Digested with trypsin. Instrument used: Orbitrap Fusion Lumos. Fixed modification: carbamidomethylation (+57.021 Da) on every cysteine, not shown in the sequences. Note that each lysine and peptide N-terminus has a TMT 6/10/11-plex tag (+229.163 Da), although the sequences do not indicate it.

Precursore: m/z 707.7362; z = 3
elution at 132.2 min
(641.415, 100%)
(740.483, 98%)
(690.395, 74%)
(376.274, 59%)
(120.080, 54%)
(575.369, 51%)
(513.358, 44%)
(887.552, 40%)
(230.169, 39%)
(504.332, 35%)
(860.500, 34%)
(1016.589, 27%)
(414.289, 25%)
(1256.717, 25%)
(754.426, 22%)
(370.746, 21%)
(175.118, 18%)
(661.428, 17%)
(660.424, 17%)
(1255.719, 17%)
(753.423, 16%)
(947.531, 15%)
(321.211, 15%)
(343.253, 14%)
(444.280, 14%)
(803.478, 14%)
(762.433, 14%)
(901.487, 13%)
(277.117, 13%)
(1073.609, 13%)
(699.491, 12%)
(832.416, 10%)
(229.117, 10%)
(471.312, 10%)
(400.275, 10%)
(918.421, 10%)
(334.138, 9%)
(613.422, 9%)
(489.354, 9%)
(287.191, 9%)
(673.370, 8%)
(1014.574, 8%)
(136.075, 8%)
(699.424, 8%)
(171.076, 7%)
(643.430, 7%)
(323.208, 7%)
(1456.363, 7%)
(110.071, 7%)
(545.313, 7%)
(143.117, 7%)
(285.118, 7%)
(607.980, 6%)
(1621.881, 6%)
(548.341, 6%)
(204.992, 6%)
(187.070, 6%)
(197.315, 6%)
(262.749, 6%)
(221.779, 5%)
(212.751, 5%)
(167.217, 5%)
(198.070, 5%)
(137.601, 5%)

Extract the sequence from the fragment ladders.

For the precursor at m/z 707.7362 in charge state 3+, the neutral mass is 2120.187 Da.

y series, read from the C-terminus, starting from water plus a proton (19.018):
y1 376.274: +357.256 = K(+229.16)
y2 504.332: +128.058 = Q
y3 575.369: +71.037 = A
y4 690.395: +115.026 = D
y5 803.478: +113.083 = L/I
y6 860.500: +57.022 = G
y7 947.531: +87.031 = S
The gap from the last y ion to the whole peptide (MH+) is 1173.66, which corresponds to unidentified residues

The b ions, taken from the N-terminus, build up from a proton (1.007):
b2 414.289: +413.282 = perhaps A + L/I, after taking off the terminal +229.16 (order unknown)
b3 513.358: +99.069 = V
b4 641.415: +128.057 = Q
b5 740.483: +99.068 = V
b6 887.552: +147.069 = F
b7 1016.589: +129.037 = E
b8 1073.609: +57.020 = G

Across the two ladders, b 1073.609 to the complement of y 947.531: 101.06 = T

These steps get as far as [gap 413.282]VQVFEGTSGLDAQK, leaving the gaps open. I and L are not distinguished.

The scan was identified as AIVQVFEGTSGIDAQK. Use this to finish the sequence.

413.282 = (+229.16)-AI (calculated 413.284)
The whole peptide comes to 2120.188 Da, against 2120.187 measured.

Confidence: confident, 98%
Peak annotations:
b4 641.42
b5 740.48
y4 690.40
y1 376.27
imm F 120.08
y3 575.37
b3 513.36
b6 887.55
whole tag 230.17
y2 504.33
y6 860.50
b7 1016.59
b2 414.29
y7 947.53
y5 803.48
internal FE 277.12
b8 1073.61
internal ID 229.12
internal FEG 334.14
a4 613.42
y4-NH3 673.37
internal EG 187.07